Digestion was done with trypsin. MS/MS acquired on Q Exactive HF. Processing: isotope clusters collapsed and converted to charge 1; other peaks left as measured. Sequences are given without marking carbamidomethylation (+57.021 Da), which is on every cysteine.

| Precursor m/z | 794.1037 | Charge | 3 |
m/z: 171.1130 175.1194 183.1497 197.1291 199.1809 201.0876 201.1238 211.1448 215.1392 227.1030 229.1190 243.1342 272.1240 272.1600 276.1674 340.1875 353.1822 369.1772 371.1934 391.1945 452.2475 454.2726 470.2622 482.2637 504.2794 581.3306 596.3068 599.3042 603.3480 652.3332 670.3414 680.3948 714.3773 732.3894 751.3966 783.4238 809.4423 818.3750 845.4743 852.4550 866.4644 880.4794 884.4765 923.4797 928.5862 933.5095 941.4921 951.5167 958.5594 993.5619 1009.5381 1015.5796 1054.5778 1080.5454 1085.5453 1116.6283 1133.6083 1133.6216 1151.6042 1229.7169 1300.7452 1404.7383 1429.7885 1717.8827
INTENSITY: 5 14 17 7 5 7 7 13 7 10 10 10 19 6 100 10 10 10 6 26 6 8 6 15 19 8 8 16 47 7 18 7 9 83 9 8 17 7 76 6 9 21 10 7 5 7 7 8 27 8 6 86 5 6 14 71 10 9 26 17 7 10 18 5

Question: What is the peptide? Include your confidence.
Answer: AAEPLPTATVEALTGLLEVLDTR
Confidence: very strong, 99%

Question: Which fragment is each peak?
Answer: y1 = 175.12, y2 = 276.17, y3 = 391.19, y4 = 504.28, y5 = 603.35, y6 = 732.39, y7 = 845.47, y8 = 958.56, y9 = 1015.58, y10 = 1116.63, y11 = 1229.72, y12 = 1300.75, y13 = 1429.79, b3 = 272.12, b4 = 369.18, b5 = 482.26, b8 = 751.40, b9 = 852.46, b10 = 951.52, b12 = 1151.60, y6-H2O = 714.38, b10-H2O = 933.51, b15-H2O = 1404.74, internal GL = 171.11, internal PL-CO = 183.15, internal LT-H2O = 197.13, internal AE = 201.09, internal TV = 201.12, internal PL = 211.14, internal LT = 215.14, internal EP = 227.10, internal VE = 229.12, internal LE = 243.13, internal ATV = 272.16, internal EPL = 340.19, internal PTAT = 371.19, internal PTATV = 470.26, internal PLPTAT = 581.33, internal PTATVE = 599.30

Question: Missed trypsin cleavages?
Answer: Zero.